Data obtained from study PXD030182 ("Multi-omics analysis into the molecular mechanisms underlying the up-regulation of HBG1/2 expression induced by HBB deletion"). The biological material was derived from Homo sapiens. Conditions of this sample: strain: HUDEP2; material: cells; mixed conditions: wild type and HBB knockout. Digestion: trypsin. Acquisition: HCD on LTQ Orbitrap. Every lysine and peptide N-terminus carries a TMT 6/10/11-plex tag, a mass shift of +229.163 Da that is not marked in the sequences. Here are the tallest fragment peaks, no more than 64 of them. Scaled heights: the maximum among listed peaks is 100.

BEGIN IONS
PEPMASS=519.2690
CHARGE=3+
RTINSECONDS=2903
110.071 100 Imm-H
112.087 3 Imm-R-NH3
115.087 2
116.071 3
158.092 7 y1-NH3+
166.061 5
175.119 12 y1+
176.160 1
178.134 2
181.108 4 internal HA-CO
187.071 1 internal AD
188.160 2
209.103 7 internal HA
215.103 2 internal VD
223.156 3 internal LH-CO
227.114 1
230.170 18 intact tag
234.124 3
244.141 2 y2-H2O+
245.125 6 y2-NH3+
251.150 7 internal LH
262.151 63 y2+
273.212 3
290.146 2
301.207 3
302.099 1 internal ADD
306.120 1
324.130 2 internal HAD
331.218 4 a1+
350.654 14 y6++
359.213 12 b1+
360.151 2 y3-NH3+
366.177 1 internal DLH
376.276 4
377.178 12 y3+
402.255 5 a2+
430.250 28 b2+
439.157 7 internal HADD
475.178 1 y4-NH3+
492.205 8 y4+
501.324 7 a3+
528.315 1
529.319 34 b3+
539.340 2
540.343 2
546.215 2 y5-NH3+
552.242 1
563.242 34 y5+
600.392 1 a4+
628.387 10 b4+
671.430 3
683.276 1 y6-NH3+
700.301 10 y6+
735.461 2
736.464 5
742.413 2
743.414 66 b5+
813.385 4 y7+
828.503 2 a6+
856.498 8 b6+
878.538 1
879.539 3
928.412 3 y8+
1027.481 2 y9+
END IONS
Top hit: EAVVDLHADDSR, almost certain, 99%
Calculated monoisotopic mass: 1554.7841 Da
Intensity explained: 90%
Cleavages seen: 11 of 11
Source protein: Apoptotic chromatin condensation inducer in the nucleus (ACIN1, Q9UKV3)
Taxon: Homo sapiens
Neutral mass: 1554.785 Da
Order not shown by the fragments: none